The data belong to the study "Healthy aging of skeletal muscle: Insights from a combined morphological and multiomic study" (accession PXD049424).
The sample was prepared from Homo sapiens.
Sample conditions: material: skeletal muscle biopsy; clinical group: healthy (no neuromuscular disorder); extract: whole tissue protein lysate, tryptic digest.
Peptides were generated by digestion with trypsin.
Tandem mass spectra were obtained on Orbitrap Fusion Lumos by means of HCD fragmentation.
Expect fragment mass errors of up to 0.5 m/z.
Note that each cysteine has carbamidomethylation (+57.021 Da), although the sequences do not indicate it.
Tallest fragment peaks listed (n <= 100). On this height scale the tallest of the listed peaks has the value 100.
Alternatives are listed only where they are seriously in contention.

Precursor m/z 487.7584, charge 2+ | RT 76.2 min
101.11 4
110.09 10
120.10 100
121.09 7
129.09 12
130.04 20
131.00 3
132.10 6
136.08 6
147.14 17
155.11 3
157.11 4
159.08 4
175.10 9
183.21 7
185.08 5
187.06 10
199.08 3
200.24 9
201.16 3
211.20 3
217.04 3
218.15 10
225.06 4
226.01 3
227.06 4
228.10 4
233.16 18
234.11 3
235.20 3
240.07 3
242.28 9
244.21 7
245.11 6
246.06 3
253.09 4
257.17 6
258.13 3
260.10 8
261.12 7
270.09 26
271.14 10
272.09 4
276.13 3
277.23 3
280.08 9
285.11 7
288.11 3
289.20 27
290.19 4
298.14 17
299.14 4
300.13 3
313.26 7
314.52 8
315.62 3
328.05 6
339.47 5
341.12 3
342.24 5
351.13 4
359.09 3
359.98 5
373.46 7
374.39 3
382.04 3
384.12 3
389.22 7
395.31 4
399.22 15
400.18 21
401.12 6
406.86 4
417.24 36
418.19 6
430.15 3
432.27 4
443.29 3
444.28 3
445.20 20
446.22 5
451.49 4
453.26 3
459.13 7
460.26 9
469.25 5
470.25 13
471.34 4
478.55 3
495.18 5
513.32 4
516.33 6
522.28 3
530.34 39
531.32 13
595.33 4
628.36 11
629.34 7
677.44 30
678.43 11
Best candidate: E(-h2o)WFLQAAK, highly likely, 90%
Modifications: dehydration on E1
Calculated monoisotopic mass: 973.5022 Da
Error: +0.1 ppm
Intensity explained: 46%
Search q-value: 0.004
Species: Homo sapiens
Measured neutral mass: 973.502 Da
Fragment assignments: imm. F at 120.10 | y1-H2O at 129.09 | y1 at 147.14 | imm. W at 159.08 | y2 at 218.15 | a2 at 270.09 | b2-H2O at 280.08 | y3 at 289.20 | b2 at 298.14 | y4-H2O at 399.22 | y4 or a3 at 417.24 | b3 at 445.20 | b3 iso1 at 446.22 | y5-NH3 at 513.32 | y5 at 530.34 | y5 iso1 at 531.32 | y6 at 677.44 | y6 iso1 at 678.43